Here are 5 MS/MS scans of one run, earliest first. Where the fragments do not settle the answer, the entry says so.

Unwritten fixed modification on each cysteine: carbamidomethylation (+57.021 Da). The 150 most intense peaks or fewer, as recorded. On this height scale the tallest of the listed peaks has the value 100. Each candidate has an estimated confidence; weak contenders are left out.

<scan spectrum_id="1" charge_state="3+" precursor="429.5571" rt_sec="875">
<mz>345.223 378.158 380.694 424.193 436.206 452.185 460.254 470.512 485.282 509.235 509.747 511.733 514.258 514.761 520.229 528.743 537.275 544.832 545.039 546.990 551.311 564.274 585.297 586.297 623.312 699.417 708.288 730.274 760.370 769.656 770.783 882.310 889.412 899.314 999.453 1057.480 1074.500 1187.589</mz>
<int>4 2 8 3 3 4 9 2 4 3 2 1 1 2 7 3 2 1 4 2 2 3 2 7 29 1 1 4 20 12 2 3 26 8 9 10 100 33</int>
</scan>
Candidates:
1) VIGQEHYDVAR (99%)
Formula: C56H87N17O18 | Protein: ATP synthase subunit beta (P43SY_001033, A0AAD5Q6R7) | Order not shown by the fragments: V9-R11
Peak labels: y3 at 345.223; y4 at 460.254; y5 at 623.312; y6 at 760.370; y6++ at 380.694; y7 at 889.412; y8++ at 509.235; y9 at 1074.500; y10 at 1187.589; y7-H2O++ at 436.206; y8-H2O at 999.453; y9-NH3 at 1057.480; y9-H2O++ at 528.743; y10-H2O++ at 585.297; GQEH internal at 452.185

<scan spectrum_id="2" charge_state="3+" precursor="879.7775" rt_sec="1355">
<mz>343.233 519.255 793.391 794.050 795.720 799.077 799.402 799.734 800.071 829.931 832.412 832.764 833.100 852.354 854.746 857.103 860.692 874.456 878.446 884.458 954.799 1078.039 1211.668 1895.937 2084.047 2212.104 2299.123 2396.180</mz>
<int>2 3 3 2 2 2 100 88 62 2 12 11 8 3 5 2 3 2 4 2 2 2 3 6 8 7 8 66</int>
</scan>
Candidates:
1) AAVPSGASTGEFEALELRDGGAAYLGK (90%)
Formula: C115H181N31O40 | Order not shown by the fragments: A1-V3, S8-T9, E11-K27
Peak labels: y18 at 1895.937; y20 at 2084.047; y21++ at 1078.039; y22 at 2212.104; y23 at 2299.123; y24 at 2396.180; b10 at 799.402

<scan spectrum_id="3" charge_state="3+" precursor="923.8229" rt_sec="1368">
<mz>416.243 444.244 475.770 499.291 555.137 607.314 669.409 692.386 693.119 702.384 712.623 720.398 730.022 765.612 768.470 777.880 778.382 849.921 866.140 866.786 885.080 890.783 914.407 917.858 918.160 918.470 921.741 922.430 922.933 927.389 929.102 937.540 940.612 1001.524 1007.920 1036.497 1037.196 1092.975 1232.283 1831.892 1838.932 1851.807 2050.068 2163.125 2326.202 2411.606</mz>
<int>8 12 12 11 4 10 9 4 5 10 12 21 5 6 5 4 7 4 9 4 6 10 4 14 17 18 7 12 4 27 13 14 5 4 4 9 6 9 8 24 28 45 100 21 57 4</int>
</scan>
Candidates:
1) TATGIYLPDADVKQNEGEVVAVGPGLR (60%)
Peak labels: y5 at 499.291; y7 at 669.409; y8 at 768.470; y20 at 2050.068; y21 at 2163.125; y22 at 2326.202; b5 at 444.244; b6 at 607.314; b7 at 720.398; b7-H2O at 702.384; b16-H2O++ at 849.921; precursor-NH3+++ at 918.160

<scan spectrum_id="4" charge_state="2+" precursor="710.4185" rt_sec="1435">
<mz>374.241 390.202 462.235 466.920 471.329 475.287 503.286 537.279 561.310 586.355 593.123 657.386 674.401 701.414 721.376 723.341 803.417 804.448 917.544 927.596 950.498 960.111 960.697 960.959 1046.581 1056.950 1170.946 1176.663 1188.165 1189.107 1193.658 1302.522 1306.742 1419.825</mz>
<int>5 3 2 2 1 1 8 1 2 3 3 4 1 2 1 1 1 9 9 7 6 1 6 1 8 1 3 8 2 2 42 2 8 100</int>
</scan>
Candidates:
1) IIFELFADKVPK (99%)
Formula: C70H110N14O17 | Protein: Peptidyl-prolyl cis-trans isomerase (P43SY_004332, A0AAD5LTR3) | Order not shown by the fragments: K9-V10, P11-K12
Peak labels: y4 at 471.329; y5 at 586.355; y6 at 657.386; y7 at 804.448; y8 at 917.544; y9 at 1046.581; y10 at 1193.658; y11 at 1306.742; b3 at 374.241; b4 at 503.286; b10 at 1176.663; a4 at 475.287; precursor-H2O++ at 701.414; precursor at 1419.825; IFE internal at 390.202; FADK internal at 462.235

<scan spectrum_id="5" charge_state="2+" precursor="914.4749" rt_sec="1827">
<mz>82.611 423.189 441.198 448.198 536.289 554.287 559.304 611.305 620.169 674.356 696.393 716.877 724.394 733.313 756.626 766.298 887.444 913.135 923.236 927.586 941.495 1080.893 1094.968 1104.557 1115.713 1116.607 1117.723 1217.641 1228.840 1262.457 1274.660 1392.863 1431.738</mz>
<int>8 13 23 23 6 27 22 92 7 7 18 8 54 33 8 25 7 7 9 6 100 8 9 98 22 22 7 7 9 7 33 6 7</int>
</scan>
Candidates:
1) [Gln->pyro-Glu]-QISELGIYPAVDPLDSK (90%)
Formula: C83H130N18O28 | Order not shown by the fragments: Q1-E4, P9-D12, P13-K17
Peak labels: y5 at 559.304; y9 at 941.495; y10 at 1104.557; y11 at 1217.641; y12 at 1274.660; b4 at 441.198; b5 at 554.287; b6 at 611.305; b7 at 724.394; b8 at 887.444; b4-H2O at 423.189; a7 at 696.393

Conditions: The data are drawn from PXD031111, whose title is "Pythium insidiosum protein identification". This one is from Pythium sp. PV So7. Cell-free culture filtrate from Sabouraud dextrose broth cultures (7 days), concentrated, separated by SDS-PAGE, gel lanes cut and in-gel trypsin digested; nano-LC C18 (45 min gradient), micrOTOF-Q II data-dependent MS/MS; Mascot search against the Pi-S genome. The sample: strain: Pi-S; material: cell-free culture filtrate; medium: Sabouraud dextrose broth; time: 7 days; treatment: 37 °C (body temperature). The sample was digested using trypsin. Acquisition was done on Bruker Daltonics micrOTOF series.